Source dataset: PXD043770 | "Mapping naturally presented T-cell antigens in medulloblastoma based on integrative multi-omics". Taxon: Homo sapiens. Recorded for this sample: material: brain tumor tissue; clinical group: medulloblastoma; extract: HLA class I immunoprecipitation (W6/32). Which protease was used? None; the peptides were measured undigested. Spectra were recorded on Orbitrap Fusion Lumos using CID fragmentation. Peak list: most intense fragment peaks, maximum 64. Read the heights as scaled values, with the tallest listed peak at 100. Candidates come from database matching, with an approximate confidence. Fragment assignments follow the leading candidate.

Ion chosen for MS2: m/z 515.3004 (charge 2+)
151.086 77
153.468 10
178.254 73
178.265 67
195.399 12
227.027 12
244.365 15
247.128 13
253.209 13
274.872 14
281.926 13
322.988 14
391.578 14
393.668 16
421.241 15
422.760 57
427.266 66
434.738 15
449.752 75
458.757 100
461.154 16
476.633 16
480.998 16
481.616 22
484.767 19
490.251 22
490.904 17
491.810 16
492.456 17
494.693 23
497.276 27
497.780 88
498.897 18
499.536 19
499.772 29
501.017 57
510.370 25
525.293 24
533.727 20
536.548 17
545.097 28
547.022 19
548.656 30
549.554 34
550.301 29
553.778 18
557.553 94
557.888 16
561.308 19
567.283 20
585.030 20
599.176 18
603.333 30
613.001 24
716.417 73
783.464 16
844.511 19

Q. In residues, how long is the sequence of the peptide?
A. Number of residues: 9.

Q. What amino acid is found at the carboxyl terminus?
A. The residue is leucine or isoleucine (L/I).

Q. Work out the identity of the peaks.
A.
247.13	y2 +DI
490.25	y4 +KD
603.33	y5 +I
716.42	y6 +I
844.51	y7 +K
422.76	y7^2
427.27	b4
783.46	b7 +IKD
449.75	b8^2 +D

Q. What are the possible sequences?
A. GQKIIKDDI (99%)

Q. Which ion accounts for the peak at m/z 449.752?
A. The identity of the m/z 449.752 peak is b8^2: the first 8 residues (GQKIIKDD), charge 2+.

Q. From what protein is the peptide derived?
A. Nesprin-2 (SYNE2, Q8WXH0), residues 2324 to 2332.